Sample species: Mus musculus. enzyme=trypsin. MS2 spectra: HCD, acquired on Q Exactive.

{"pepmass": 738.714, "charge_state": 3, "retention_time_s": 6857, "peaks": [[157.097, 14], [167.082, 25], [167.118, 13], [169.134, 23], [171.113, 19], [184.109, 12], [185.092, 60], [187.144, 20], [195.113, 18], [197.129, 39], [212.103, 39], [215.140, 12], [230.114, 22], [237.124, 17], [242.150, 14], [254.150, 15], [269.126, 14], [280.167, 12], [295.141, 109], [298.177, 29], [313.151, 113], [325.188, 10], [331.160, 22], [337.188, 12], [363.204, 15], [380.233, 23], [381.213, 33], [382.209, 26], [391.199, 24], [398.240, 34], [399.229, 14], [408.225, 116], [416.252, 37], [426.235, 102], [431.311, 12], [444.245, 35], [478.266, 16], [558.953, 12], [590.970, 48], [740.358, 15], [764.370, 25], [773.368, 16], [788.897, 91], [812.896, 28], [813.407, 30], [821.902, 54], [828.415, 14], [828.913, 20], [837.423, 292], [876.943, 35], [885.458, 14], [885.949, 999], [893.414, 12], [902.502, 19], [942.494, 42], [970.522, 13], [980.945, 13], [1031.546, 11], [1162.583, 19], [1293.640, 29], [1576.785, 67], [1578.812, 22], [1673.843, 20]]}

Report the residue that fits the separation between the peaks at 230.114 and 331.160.
Difference 101.046, in line with threonine (T) (residue mass 101.048).

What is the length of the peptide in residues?
Peptide length = 20 residues.

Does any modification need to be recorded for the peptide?
No modifications to list.

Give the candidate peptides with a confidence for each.
GATTLPPPSVMMEEVNERKK
Confidence in the match: high, 99%

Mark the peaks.
431.311 → y3 +RKK
902.502 → y7
1031.546 → y8 +E
1162.583 → y9 +M
1293.640 → y10 +M
740.358 → y12++ +SV
1576.785 → y13 +P
788.897 → y13++
1673.843 → y14 +P
837.423 → y14++
885.949 → y15++ +P
942.494 → y16++ +L
230.114 → b3 +GAT
331.160 → b4 +T
444.245 → b5 +L
828.415 → y14-H2O++
828.913 → y14-NH3++
876.943 → y15-H2O++
212.103 → b3-H2O
313.151 → b4-H2O
426.235 → b5-H2O
416.252 → a5
157.097 → int. PS-CO
167.082 → int. PS-H2O
167.118 → int. PP-CO
185.092 → int. PS
187.144 → int. TL-CO
195.113 → int. PP
197.129 → int. TL-H2O
215.140 → int. TL
381.213 → int. PPSV
478.266 → int. PPPSV

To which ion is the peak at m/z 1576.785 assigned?
Assignment for m/z 1576.785: y13, i.e. the last 13 residues (PSVMMEEVNERKK), charge 1+.

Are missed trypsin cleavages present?
The peptide has 2, after R18 and K19.

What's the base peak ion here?
The ion observed at m/z 885.949 is y15++. It represents the last 15 residues (PPPSVMMEEVNERKK), charge 2+.

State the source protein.
Flavin-containing monooxygenase 1 (Fmo1, P50285), residues 395 to 414.